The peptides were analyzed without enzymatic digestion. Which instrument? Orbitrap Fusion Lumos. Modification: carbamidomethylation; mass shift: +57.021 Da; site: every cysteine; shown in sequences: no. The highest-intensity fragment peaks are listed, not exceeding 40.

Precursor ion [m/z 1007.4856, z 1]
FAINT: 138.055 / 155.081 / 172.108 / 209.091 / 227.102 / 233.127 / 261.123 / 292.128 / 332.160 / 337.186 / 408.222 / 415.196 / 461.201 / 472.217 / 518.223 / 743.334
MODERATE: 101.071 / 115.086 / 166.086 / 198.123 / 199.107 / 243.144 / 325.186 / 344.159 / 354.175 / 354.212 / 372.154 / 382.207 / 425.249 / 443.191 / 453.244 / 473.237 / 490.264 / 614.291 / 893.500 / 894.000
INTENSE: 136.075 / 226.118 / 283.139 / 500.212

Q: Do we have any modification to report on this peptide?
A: No, none.

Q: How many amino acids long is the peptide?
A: 9 residues in total.

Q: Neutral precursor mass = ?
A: 1006.478 Da, which is the difference m/z − 1.00728 multiplied by 1.

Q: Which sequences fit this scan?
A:
1. EPYAGPQVF [secure]

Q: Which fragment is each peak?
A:
101.071,immonium Q
136.075,immonium Y
166.086,y1
199.107,a2
226.118,int. AGP
227.102,b2
283.139,int. GPQ
292.128,int. YAG
325.186,int. PQV
332.160,int. PYA
354.175,int. AGPQ
382.207,int. GPQV
443.191,b4-H2O
461.201,b4
473.237,y4-NH3
490.264,y4
500.212,b5-H2O
518.223,b5
614.291,int. PYAGPQ
743.334,b7

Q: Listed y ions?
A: y1 and y4.

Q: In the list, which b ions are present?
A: b2, b4, b5 and b7.

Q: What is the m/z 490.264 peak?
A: m/z 490.264: y4, the last 4 residues (PQVF), charge 1+.